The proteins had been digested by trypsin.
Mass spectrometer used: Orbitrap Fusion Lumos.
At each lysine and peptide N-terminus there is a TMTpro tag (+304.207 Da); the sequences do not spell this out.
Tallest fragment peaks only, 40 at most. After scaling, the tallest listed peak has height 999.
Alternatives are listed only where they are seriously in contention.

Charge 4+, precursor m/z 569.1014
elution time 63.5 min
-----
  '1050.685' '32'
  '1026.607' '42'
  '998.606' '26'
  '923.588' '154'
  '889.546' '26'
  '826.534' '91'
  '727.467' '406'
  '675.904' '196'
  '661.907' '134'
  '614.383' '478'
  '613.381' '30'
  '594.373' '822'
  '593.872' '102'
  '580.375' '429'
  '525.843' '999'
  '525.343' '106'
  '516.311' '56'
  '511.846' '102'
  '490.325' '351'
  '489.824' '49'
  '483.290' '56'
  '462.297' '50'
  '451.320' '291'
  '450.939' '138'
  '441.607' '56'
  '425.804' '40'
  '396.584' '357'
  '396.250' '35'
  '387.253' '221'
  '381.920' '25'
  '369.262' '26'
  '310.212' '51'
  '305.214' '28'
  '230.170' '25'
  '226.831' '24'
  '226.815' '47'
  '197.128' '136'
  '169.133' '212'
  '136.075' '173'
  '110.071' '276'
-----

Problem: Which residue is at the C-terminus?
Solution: K (lysine).

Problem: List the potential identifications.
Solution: {"KLEAHYPVLYK": "99%"}

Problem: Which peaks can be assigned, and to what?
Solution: 110.071: Imm-H, 136.075: Imm-Y, 169.133: internal PV-28, 197.128: internal PV, 305.214: whole tag, 310.212: internal PVL, 369.262: b1^2+, 396.584: b5^3+, 425.804: b2^2+, 450.939: b6^3+, 451.320: y1, 462.297: y5^2+, 483.290: b7^3+, 490.325: b3^2+, 516.311: b8^3+, 525.843: b4^2+, 594.373: b5^2+, 614.383: y2, 675.904: b6^2+, 727.467: y3, 826.534: y4, 923.588: y5, 1050.685: b4

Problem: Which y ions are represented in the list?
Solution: y1, y2, y3, y4 and y5.

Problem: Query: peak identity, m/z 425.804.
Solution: Peak m/z 425.804 -> b2^2+: the first 2 residues (KL), charge 2+.